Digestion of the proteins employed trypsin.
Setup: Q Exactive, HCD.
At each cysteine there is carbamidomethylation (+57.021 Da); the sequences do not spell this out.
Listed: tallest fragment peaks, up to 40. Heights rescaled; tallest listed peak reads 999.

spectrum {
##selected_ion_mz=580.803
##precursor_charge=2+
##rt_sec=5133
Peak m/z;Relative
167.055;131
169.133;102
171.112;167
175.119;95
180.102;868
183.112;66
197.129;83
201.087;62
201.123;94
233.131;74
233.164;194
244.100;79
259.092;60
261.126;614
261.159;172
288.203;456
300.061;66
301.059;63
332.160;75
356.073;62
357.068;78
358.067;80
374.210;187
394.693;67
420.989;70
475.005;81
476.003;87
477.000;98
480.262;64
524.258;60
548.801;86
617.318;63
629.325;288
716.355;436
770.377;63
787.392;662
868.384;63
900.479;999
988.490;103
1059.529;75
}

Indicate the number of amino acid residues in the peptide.
A total of 10 residues.

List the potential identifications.
1. LM(ox)LASPEDIR (0.99)

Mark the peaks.
175.119 [y1], 197.129 [b2-CH4SO], 233.131 [a2], 261.126 [b2], 288.203 [y2], 332.160 [int M(ox)LA], 374.210 [b3], 524.258 [y9^2], 548.801 [parent-CH4SO^2], 716.355 [y6], 787.392 [y7], 900.479 [y8]
Probable second peptide in the scan: VAEELHWFK [z=2] - 171.112 [b2], 480.262 [y3], 617.318 [y4], 988.490 [y7], 1059.529 [y8]